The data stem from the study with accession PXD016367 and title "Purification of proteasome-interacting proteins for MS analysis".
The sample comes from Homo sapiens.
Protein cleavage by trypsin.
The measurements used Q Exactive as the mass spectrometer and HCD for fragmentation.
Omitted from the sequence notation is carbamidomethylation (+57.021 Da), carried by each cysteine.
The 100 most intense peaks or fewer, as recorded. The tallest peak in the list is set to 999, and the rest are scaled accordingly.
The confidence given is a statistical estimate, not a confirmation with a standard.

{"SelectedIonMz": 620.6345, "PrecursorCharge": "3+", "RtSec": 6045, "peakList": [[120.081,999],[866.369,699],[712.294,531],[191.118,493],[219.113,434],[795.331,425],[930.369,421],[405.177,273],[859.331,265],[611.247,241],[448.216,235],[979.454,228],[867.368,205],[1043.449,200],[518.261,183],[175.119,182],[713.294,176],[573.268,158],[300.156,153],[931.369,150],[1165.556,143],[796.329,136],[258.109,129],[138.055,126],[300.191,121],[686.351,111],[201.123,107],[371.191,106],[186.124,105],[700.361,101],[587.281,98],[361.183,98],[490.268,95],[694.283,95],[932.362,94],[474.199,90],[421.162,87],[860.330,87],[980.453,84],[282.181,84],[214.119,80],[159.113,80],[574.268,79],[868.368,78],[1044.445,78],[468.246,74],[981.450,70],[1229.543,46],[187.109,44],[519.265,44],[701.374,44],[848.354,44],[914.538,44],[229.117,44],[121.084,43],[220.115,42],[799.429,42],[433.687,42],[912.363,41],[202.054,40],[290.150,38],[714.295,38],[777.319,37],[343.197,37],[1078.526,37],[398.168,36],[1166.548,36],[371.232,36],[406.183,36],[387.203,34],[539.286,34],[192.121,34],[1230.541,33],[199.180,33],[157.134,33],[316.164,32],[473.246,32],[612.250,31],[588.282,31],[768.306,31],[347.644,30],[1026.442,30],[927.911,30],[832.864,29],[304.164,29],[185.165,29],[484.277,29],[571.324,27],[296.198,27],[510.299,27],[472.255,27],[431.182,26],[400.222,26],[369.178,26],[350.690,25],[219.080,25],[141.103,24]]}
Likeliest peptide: FAADIISVLAM(+15.99)TM(+31.99)SGER - probable
Elemental formula: C78H130N20O28S2; Precursor error: +0.6 ppm; Bond coverage: 14 of 16; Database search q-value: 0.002; From protein: 26S proteasome non-ATPase regulatory subunit 2 (PSMD2, Q13200); Protein's organism: Homo sapiens; Neutral mass: 1858.882 Da; Order taken from the database: F1-A2, S7-V8
Fragment matches: 175.119 y1, 304.164 y2, 361.183 y3, 448.216 y4, 611.247 y5, 712.294 y6, 859.331 y7, 930.369 y8, 1043.449 y9, 1229.543 y11, 219.113 b2, 290.150 b3, 405.177 b4, 518.261 b5, 694.283 y6-H2O, 347.644 y6-H2O^2, 795.331 y7-CH4SO, 421.162 y7-H2O^2, 866.369 y8-CH4SO, 912.363 y8-H2O, 979.454 y9-CH4SO, 1078.526 y10-CH4SO, 1165.556 y11-CH4SO, 700.361 b7-H2O, 799.429 b8-H2O, 191.118 a2, 490.268 a5, 159.113 int SV-CO, 187.109 int SV, 201.123 int IS, 219.080 int AM(+15.99), 229.117 int DI, 258.109 int AAD, 282.181 int ISV-H2O, 300.156 int ADI, 300.191 int ISV, 371.191 int AADI, 371.232 int SVLA, 120.081 immonium F, 121.084 immonium F 13C, 192.121 a2 13C, 220.115 b2 13C, 406.183 b4 13C, 519.265 b5 13C, 612.250 y5 13C, 713.294 y6 13C, 714.295 y6 13C2, 796.329 y7-CH4SO 13C, 860.330 y7 13C, 867.368 y8-CH4SO 13C, 868.368 y8-CH4SO 13C2, 931.369 y8 13C, 980.453 y9-CH4SO 13C, 981.450 y9-CH4SO 13C2, 1044.445 y9 13C, 1230.541 y11 13C